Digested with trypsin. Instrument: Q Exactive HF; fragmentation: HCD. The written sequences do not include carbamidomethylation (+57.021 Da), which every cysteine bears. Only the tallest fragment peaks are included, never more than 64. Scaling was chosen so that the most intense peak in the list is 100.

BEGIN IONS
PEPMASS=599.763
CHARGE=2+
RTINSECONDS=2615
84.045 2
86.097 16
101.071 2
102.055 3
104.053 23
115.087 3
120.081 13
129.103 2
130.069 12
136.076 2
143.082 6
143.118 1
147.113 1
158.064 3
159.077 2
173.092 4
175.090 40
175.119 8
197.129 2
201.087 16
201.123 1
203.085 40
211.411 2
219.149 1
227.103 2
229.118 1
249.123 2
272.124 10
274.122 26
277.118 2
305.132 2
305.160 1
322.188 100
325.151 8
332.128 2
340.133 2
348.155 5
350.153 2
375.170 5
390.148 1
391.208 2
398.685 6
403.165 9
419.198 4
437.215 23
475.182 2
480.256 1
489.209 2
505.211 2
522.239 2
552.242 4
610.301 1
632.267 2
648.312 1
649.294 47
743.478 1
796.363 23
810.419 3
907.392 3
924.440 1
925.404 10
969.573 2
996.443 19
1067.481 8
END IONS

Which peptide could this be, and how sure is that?
MAAEFPDN(+0.98)FR
Match confidence: 99%
Competing matches: none found

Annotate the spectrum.
ion	m/z
imm(E-H2O)	84.05
imm(E)	102.06
imm(M)	104.05
int. AA-CO	115.09
imm(F)	120.08
int. AA	143.08
int. AE-CO	173.09
a2+	175.09
y1+	175.12
int. AE	201.09
b2+	203.09
int. EF-CO	249.12
int. AAE	272.12
b3+	274.12
int. EF	277.12
y2-NH3+	305.16
y2+	322.19
y5++	325.15
int. AEF	348.16
a4+	375.17
y6++	398.69
b4+	403.17
y3+	437.22
int. FPDN(+0.98)	475.18
y4+	552.24
y5-NH3+	632.27
y5+	649.29
y6+	796.36
y7-H2O+	907.39
y7+	925.40
y8+	996.44
y9+	1067.48

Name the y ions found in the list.
y1, y2, y3, y4, y5, y6, y7, y8 and y9.

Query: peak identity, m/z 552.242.
m/z 552.242: y4+, the last 4 residues (DNFR), charge 1+.

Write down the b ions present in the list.
b2, b3 and b4.

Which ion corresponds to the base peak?
That's y2+ at m/z 322.188, in other words the last 2 residues (FR), charge 1+.